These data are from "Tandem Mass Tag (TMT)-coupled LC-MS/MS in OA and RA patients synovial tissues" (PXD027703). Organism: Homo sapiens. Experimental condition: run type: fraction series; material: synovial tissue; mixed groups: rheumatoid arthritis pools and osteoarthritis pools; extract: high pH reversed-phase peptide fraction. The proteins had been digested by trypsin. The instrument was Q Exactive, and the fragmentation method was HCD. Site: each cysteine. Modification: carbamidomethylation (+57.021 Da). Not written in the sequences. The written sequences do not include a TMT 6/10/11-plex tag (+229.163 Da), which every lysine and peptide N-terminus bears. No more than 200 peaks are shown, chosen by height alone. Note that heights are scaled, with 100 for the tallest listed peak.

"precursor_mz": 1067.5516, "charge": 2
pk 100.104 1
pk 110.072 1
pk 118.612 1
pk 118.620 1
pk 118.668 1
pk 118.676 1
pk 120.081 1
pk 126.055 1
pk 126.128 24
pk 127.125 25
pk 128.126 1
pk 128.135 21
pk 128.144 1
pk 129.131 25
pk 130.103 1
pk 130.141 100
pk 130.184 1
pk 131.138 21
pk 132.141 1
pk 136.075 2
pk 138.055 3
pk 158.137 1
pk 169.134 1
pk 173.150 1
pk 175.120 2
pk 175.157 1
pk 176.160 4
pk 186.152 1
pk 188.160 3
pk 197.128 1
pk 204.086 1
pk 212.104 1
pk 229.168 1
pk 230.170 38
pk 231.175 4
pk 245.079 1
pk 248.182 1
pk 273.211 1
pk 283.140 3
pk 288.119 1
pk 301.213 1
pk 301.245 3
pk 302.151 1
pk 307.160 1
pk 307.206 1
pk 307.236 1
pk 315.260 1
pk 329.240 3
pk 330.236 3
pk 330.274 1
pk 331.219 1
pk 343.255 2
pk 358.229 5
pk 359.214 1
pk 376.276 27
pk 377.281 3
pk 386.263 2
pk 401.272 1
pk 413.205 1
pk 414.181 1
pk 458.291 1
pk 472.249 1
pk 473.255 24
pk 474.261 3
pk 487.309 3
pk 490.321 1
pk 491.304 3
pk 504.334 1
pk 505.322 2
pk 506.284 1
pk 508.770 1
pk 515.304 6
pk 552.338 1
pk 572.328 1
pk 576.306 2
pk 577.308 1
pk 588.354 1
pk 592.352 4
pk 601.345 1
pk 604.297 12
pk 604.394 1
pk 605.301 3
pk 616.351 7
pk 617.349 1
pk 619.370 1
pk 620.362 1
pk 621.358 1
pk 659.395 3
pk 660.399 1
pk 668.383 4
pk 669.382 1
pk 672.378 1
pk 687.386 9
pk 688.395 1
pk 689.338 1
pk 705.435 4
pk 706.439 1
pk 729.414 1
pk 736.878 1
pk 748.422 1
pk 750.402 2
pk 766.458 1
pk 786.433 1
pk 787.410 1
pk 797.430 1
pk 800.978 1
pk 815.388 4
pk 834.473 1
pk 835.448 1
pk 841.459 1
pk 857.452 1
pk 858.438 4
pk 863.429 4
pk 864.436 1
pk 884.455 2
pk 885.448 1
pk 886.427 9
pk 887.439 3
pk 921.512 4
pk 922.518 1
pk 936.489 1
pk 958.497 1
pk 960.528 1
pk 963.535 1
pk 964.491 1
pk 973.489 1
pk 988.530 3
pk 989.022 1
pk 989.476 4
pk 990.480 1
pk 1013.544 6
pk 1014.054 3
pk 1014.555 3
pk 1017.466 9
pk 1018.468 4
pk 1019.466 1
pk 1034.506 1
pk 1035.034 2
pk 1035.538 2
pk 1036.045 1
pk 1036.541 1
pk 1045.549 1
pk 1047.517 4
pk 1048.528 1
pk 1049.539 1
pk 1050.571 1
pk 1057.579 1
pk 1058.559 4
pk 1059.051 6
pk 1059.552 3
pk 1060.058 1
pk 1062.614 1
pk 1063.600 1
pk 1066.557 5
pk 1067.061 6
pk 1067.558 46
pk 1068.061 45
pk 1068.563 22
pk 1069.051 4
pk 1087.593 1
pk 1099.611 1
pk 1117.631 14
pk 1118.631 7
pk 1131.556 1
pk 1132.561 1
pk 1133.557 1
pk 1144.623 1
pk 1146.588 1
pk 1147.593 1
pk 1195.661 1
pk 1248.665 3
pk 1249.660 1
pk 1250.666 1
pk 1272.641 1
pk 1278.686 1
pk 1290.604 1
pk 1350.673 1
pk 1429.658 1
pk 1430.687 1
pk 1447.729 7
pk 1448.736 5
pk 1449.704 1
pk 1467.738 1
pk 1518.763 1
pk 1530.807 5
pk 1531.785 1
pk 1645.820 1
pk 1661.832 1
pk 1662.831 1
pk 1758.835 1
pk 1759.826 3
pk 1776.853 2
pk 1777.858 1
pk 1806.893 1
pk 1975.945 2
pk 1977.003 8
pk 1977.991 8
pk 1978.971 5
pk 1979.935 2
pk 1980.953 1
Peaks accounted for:
| m/z | ion |
|---|---|
| 376.276 | y1 +K |
| 505.322 | y2 +E |
| 668.383 | y3 +Y |
| 797.430 | y4 +E |
| 884.455 | y5 +S |
| 1047.517 | y6 +Y |
| 1146.588 | y7 +V |
| 1350.673 | y9 +GF |
| 1447.729 | y10 +P |
| 1518.763 | y11 +A |
| 329.240 | b1 +V |
| 386.263 | b2 +G |
| 515.304 | b3 +E |
| 616.351 | b4 +T |
| 687.386 | b5 +A |
| 841.459 | b7 +PG |
| 988.530 | b8 +F |
| 1087.593 | b9 +V |
| 1250.666 | b10 +Y |
| 1758.835 | b14 |
| 1430.687 | y10-17 |
| 301.245 | a1 |
| 487.309 | a3 |
| 588.354 | a4 |
| 659.395 | a5 |
| 1058.559 | precursor-18(2+) |
| 1059.051 | precursor-17(2+) |
| 1067.558 | precursor(2+) |
| 288.119 | int GET |
| 302.151 | int PGF |
| 120.081 | immonium F |
| 136.075 | immonium Y |
| 230.170 | cleaved tag |
| 126.128 | reporter |
| 127.125 | reporter |
| 128.126 | reporter |
| 128.135 | reporter |
| 129.131 | reporter |
| 130.141 | reporter |
| 131.138 | reporter |
| 132.141 | reporter M+1 |
| 231.175 | cleaved tag M+1 |
| 377.281 | y1 M+1 |
| 617.349 | b4 M+1 |
| 660.399 | a5 M+1 |
| 669.382 | y3 M+1 |
| 688.395 | b5 M+1 |
| 1048.528 | y6 M+1 |
| 1049.539 | y6 M+2 |
| 1059.552 | precursor-17(2+) M+1 |
| 1060.058 | precursor-17(2+) M+2 |
| 1068.061 | precursor(2+) M+1 |
| 1068.563 | precursor(2+) M+2 |
| 1147.593 | y7 M+1 |
| 1448.736 | y10 M+1 |
Matches:
* VGETAPGFVYSEYEK 90%
Chemical formula: C93[13C]8H150N18[15N]2O30
Matched intensity: 62%
Bonds covered: 14 of 14
From protein: Titin (TTN, Q8WZ42)
Protein's organism: Homo sapiens
Further peaks fit a co-eluting peptide: QDMPNAMPVSELTDK, 2+, precursor 1067.55. Ions: b2 473.255, y2 491.304, y3 592.352, b3 604.297, y4 705.435, b5 815.388, y5 834.473, b6 886.427, y6 921.512, b7 1017.466, y8 1117.631, y9 1248.665, b11 1429.658, y12 1530.807